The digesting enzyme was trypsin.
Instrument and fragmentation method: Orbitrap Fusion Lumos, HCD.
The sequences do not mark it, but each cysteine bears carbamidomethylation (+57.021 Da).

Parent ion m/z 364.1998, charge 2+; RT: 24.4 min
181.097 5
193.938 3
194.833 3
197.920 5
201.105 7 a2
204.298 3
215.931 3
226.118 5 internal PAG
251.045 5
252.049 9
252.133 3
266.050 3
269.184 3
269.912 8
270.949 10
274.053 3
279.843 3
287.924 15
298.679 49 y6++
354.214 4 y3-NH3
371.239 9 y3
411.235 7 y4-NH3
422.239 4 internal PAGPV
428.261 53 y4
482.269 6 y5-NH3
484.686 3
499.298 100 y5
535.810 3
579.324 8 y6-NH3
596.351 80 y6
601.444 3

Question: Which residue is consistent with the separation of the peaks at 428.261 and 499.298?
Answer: A gap of 71.037 fits alanine (A), residue mass 71.037.

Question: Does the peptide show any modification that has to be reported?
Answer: Modifications to report: none.

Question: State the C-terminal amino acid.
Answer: Arginine (R).

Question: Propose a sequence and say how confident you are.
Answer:
* MPAGPVR (confidence 99%)